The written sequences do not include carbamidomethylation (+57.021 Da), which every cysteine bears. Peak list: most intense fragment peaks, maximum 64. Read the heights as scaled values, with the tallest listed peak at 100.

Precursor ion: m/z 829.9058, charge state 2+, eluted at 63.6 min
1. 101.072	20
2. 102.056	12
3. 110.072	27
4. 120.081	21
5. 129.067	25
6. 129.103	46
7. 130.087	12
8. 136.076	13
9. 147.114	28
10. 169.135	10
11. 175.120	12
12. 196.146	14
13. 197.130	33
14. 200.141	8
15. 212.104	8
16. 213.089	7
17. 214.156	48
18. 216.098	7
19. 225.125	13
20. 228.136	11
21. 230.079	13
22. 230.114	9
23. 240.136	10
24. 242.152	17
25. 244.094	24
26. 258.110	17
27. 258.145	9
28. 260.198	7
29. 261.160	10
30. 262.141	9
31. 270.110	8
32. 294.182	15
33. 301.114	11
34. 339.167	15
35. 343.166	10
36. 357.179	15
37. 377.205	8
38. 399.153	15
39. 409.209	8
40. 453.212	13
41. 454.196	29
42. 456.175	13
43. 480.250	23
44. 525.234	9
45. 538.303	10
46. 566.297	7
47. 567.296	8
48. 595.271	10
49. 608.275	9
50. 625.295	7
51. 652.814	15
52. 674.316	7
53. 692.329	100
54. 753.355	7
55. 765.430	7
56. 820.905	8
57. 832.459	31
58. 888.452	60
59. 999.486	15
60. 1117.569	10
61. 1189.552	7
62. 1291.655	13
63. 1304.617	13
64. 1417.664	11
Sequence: QINDATQPVPDGEFK (firm)
Mods: none; Theoretical neutral mass: 1657.7948 Da; Error: +1.4 ppm; Share of listed intensity explained: 67%; Cleavages seen: 8 of 14; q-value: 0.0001; From protein: Rfa2p (RFA2, Q59Z33); Protein positions: 49-63; Precursor neutral mass: 1657.797 Da
Ion assignments: 692.329 = y_6 | 888.452 = y_8 | 214.156 = a_2 | 129.103 = y_1-H2O | 197.130 = internal PV | 454.196 = b_4-NH3 | 147.114 = y_1 | 480.250 = y_4 | 120.081 = immonium F | 101.072 = a_1 | 242.152 = b_2 | 399.153 = internal PDGE | 294.182 = y_2 | 339.167 = b_3-NH3 | 999.486 = y_9-NH3 | 453.212 = b_4-H2O | 225.125 = b_2-NH3 | 230.079 = internal ND | 102.056 = immonium E | 130.087 = y_1-NH3 | 228.136 = internal IN | 301.114 = internal NDA | 1417.664 = y_13 | 595.271 = y_5 | 1117.569 = y_10 | 343.166 = internal IND | 169.135 = internal PV-CO | 230.114 = internal TQ | 525.234 = b_5-NH3 | 212.104 = internal TQ-H2O | 270.110 = internal PDG | 409.209 = internal PVPD | 820.905 = prec-H2O++ | 200.141 = internal IN-CO | 625.295 = b_6-H2O | 674.316 = y_6-H2O | 753.355 = b_7-H2O | 213.089 = internal PD

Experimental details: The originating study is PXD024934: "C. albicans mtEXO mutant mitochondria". Source species: Candida albicans. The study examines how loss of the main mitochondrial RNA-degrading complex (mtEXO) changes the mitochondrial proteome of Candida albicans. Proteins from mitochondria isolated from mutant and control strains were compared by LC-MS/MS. Digestion enzyme: trypsin. Precursors were fragmented using HCD; instrument: LTQ Orbitrap Elite.